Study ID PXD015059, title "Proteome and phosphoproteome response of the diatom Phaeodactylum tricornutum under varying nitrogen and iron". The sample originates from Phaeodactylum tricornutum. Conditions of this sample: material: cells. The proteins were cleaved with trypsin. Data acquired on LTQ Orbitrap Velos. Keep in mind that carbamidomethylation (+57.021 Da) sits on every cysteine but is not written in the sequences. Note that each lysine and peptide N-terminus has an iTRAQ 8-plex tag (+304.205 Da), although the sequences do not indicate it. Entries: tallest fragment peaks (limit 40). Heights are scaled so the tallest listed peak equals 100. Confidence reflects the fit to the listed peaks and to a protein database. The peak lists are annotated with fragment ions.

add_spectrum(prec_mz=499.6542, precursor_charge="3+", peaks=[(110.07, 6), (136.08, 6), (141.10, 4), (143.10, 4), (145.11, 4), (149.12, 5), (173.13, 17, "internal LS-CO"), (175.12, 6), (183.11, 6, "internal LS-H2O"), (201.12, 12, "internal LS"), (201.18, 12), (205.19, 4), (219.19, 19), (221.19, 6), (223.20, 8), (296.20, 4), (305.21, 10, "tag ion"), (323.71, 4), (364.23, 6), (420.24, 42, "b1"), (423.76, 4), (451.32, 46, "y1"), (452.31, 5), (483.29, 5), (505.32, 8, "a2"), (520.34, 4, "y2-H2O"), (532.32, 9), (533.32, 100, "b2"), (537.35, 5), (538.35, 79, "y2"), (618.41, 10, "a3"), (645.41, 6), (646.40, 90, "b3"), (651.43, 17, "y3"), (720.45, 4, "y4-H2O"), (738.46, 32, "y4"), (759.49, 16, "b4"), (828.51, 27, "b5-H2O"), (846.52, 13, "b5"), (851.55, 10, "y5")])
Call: DLILSLSK (50%) / DLLLSLSK (50%)